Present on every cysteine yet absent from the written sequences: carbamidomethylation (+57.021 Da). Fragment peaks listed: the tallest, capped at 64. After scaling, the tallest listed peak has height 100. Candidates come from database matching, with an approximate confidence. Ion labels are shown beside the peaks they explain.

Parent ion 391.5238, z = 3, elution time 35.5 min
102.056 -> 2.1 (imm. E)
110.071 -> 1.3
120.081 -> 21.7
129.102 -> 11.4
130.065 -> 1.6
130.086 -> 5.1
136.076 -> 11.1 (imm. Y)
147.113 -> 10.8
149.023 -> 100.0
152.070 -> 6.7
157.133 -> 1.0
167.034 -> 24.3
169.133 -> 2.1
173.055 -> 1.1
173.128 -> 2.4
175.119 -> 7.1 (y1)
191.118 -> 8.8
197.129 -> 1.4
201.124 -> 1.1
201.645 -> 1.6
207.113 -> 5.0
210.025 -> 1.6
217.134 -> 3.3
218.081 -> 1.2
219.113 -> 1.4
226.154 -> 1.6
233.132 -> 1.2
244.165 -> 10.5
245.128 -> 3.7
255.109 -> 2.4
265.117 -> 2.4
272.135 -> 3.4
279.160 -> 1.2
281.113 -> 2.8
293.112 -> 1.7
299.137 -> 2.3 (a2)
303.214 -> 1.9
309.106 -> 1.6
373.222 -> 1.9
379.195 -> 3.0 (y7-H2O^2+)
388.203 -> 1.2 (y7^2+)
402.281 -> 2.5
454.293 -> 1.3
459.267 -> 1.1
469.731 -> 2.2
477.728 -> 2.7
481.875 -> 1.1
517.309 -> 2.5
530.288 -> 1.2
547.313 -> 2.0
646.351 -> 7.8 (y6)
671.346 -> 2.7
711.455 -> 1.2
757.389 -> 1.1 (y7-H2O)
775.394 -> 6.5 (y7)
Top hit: YYAEDLTAAR (confidence 65%)

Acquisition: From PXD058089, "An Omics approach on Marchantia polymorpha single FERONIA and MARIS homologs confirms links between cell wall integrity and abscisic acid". Organism of origin: Marchantia polymorpha. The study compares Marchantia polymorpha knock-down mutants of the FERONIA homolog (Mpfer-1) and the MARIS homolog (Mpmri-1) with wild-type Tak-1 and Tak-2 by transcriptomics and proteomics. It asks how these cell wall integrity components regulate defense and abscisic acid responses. The peptides come from proteins digested with trypsin. Instrument: Q Exactive Plus (fragmentation by HCD).